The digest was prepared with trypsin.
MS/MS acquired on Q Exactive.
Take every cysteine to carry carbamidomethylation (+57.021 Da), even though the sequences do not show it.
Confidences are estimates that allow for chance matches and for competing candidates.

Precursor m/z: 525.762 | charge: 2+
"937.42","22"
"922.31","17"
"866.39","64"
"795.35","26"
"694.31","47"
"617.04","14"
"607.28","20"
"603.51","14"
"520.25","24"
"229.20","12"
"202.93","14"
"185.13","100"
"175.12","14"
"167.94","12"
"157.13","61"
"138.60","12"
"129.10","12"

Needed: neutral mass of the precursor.
1049.509 Da, the result of (m/z minus 1.00728) times 2.

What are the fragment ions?
175.12 is y(1) +R | 520.25 is y(6) | 607.28 is y(7) +S | 694.31 is y(8) +S | 795.35 is y(9) +T | 866.39 is y(10) +A | 937.42 is y(11) +A | 185.13 is b(2) +IA | 157.13 is a(2)

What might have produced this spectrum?
1. IAATSSGGGSSR, probability 99%

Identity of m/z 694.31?
m/z 694.31 corresponds to y(8), i.e. the last 8 residues (SSGGGSSR), charge 1+.

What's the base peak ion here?
The peak at m/z 185.13 is b(2): the first 2 residues (IA), charge 1+.